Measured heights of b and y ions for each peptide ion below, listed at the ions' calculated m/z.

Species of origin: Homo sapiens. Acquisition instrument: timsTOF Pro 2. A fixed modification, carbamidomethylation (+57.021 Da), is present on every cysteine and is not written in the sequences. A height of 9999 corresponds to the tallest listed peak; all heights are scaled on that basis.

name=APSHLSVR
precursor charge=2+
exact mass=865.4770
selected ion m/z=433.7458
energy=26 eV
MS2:
256.129 / 1592 <b(3)>
361.219 / 2043 <y(3)>
393.188 / 543 <b(4)>
474.303 / 5805 <y(4)>
506.272 / 1175 <b(5)>
593.304 / 995 <b(6)>
611.362 / 4194 <y(5)>
692.373 / 1627 <b(7)>
698.394 / 9999 <y(6)>
795.447 / 2549 <y(7)>
//

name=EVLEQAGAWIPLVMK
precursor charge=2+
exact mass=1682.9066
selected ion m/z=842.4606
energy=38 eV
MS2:
342.202 / 6923 <b(3)>
377.222 / 2563 <y(3)>
471.245 / 3332 <b(4)>
587.359 / 9999 <y(5)>
670.341 / 8847 <b(6)>
700.443 / 6537 <y(6)>
727.362 / 2820 <b(7)>
798.399 / 7050 <b(8)>
886.522 / 2820 <y(7)>
957.559 / 2949 <y(8)>
984.479 / 6923 <b(9)>
1014.581 / 1410 <y(9)>
1085.618 / 7177 <y(10)>
1097.563 / 3589 <b(10)>
1342.719 / 6410 <y(12)>
//

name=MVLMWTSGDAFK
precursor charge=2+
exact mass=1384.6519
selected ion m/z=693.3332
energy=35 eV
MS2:
231.116 / 7221 <b(2)>
294.181 / 8793 <y(2)>
344.200 / 4536 <b(3)>
537.267 / 3889 <y(5)>
624.299 / 5092 <y(6)>
661.320 / 3703 <b(5)>
725.346 / 9999 <y(7)>
762.368 / 2500 <b(6)>
911.426 / 8979 <y(8)>
1042.466 / 7035 <y(9)>
1155.550 / 4074 <y(10)>
1254.619 / 6664 <y(11)>
//

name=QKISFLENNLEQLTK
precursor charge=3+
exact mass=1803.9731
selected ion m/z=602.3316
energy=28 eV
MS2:
248.160 / 6450 <y(2)>
480.261 / 9999 <y(8)++>
489.303 / 9462 <y(4)>
537.783 / 5805 <b(9)++>
594.325 / 6664 <b(10)++>
604.345 / 8173 <b(5)>
618.346 / 4838 <y(5)>
717.429 / 7201 <b(6)>
731.430 / 9569 <y(6)>
845.473 / 4946 <y(7)>
846.472 / 5375 <b(7)>
959.516 / 6342 <y(8)>
960.515 / 4087 <b(8)>
1074.558 / 6450 <b(9)>
1088.558 / 5698 <y(9)>
1187.642 / 2258 <b(10)>
//

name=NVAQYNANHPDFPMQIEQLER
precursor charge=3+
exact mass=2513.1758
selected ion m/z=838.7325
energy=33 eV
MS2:
214.119 / 1372 <b(2)>
285.156 / 1660 <b(3)>
304.162 / 494 <y(2)>
413.214 / 3567 <b(4)>
417.246 / 535 <y(3)>
458.248 / 850 <y(7)++>
506.733 / 1276 <b(9)++>
545.304 / 2401 <y(4)>
572.295 / 2524 <y(9)++>
576.278 / 2071 <b(5)>
612.773 / 947 <b(11)++>
645.829 / 974 <y(10)++>
674.347 / 2126 <y(5)>
686.307 / 1592 <b(12)++>
690.321 / 974 <b(6)>
734.834 / 1289 <b(13)++>
751.869 / 974 <y(12)++>
761.358 / 1193 <b(7)>
787.431 / 1852 <y(6)>
800.354 / 919 <b(14)++>
820.398 / 521 <y(13)++>
864.383 / 768 <b(15)++>
875.401 / 151 <b(8)>
877.420 / 1262 <y(14)++>
912.939 / 1372 <y(15)++>
915.489 / 905 <y(7)>
920.925 / 1810 <b(16)++>
969.960 / 2702 <y(16)++>
985.447 / 809 <b(17)++>
1012.460 / 809 <b(9)>
1046.530 / 384 <y(8)>
1051.492 / 4802 <y(17)++>
1106.018 / 672 <b(19)++>
1115.521 / 3252 <y(18)++>
1143.583 / 644 <y(9)>
1151.039 / 9999 <y(19)++>
1170.539 / 1166 <b(20)++>
1200.574 / 809 <y(20)++>
1290.651 / 796 <y(10)>
1371.608 / 1070 <b(12)>
1405.678 / 137 <y(11)>
1502.731 / 137 <y(12)>
//

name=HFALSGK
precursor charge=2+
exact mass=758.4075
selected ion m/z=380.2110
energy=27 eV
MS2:
204.134 / 5576 <y(2)>
285.135 / 6371 <b(2)>
291.166 / 7255 <y(3)>
356.172 / 4423 <b(3)>
469.256 / 5927 <b(4)>
475.287 / 9999 <y(5)>
556.288 / 6723 <b(5)>
613.309 / 2832 <b(6)>
622.356 / 5927 <y(6)>
//

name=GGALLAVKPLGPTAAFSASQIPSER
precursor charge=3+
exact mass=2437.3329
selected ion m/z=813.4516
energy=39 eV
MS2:
299.171 / 2895 <b(4)>
391.194 / 5737 <y(3)>
412.255 / 3825 <b(5)>
483.293 / 5956 <b(6)>
487.749 / 5576 <y(9)++>
488.246 / 7265 <y(4)>
561.283 / 3115 <y(10)++>
582.361 / 3496 <b(7)>
601.330 / 4917 <y(5)>
623.880 / 4316 <b(14)++>
659.398 / 2951 <b(15)++>
710.456 / 2076 <b(8)>
729.389 / 2458 <y(6)>
732.932 / 3662 <b(16)++>
759.881 / 2895 <y(15)++>
776.448 / 1093 <b(17)++>
807.509 / 547 <b(9)>
811.967 / 1858 <b(18)++>
816.421 / 6503 <y(7)>
816.423 / 9999 <y(16)++>
855.483 / 4536 <b(19)++>
864.949 / 3825 <y(17)++>
887.458 / 2842 <y(8)>
919.512 / 2295 <b(20)++>
920.593 / 2788 <b(10)>
928.997 / 1694 <y(18)++>
974.490 / 4536 <y(9)>
976.054 / 2458 <b(21)++>
977.614 / 2788 <b(11)>
978.531 / 2295 <y(19)++>
1014.050 / 1421 <y(20)++>
1070.592 / 2186 <y(21)++>
1121.559 / 5463 <y(10)>
1127.134 / 4973 <y(22)++>
1192.596 / 3662 <y(11)>
1263.633 / 1529 <y(12)>
1317.789 / 547 <b(15)>
1364.680 / 3496 <y(13)>
//

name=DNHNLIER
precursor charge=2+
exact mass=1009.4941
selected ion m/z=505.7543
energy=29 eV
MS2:
304.162 / 769 <y(2)>
367.136 / 2756 <b(3)>
417.246 / 3398 <y(3)>
481.179 / 1410 <b(4)>
530.330 / 2243 <y(4)>
594.263 / 4487 <b(5)>
644.373 / 9999 <y(5)>
707.347 / 2563 <b(6)>
781.432 / 2563 <y(6)>
895.474 / 4038 <y(7)>
//

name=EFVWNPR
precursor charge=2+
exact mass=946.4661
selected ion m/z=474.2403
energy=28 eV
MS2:
272.172 / 837 <y(2)>
277.118 / 779 <b(2)>
376.187 / 269 <b(3)>
386.215 / 4082 <y(3)>
562.266 / 597 <b(4)>
572.294 / 9999 <y(4)>
671.362 / 8227 <y(5)>
676.309 / 269 <b(5)>
818.431 / 520 <y(6)>
//

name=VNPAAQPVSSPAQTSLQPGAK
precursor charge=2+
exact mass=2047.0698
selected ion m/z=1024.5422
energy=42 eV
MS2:
311.171 / 3610 <b(3)>
372.224 / 9999 <y(4)>
382.208 / 4514 <b(4)>
453.246 / 3818 <b(5)>
500.283 / 1666 <y(5)>
581.304 / 9027 <b(6)>
678.357 / 4235 <b(7)>
777.425 / 4306 <b(8)>
864.457 / 2221 <b(9)>
951.489 / 3542 <b(10)>
1097.595 / 695 <y(11)>
1184.627 / 1875 <y(12)>
1271.659 / 2568 <y(13)>
1467.780 / 4028 <y(15)>
1595.839 / 3750 <y(16)>
//

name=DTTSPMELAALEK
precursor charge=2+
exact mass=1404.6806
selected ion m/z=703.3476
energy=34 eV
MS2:
217.082 / 1271 <b(2)>
276.155 / 5136 <y(2)>
318.130 / 1437 <b(3)>
389.239 / 2817 <y(3)>
405.162 / 3757 <b(4)>
460.277 / 5468 <y(4)>
502.214 / 5136 <b(5)>
531.314 / 3923 <y(5)>
633.255 / 1767 <b(6)>
644.398 / 5302 <y(6)>
773.440 / 4419 <y(7)>
875.382 / 663 <b(8)>
904.481 / 1878 <y(8)>
946.419 / 2761 <b(9)>
1001.534 / 9999 <y(9)>
1017.456 / 2154 <b(10)>
1088.566 / 4365 <y(10)>
1130.540 / 4143 <b(11)>
1189.613 / 1878 <y(11)>
//

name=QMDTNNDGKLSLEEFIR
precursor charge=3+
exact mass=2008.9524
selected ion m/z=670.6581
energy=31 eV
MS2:
288.203 / 5039 <y(2)>
435.271 / 3835 <y(3)>
447.240 / 7895 <y(7)++>
564.314 / 8871 <y(4)>
567.830 / 2106 <y(9)++>
596.340 / 5185 <y(10)++>
653.854 / 3759 <y(11)++>
659.309 / 6391 <b(12)++>
693.357 / 4736 <y(5)>
704.267 / 1880 <b(6)>
710.875 / 5039 <y(12)++>
767.897 / 3984 <y(13)++>
806.441 / 4211 <y(6)>
818.420 / 5864 <y(14)++>
819.294 / 2481 <b(7)>
875.934 / 9999 <y(15)++>
876.315 / 2780 <b(8)>
893.473 / 5039 <y(7)>
918.428 / 2406 <b(16)++>
941.454 / 3008 <y(16)++>
1006.557 / 6464 <y(8)>
1191.673 / 1804 <y(10)>
//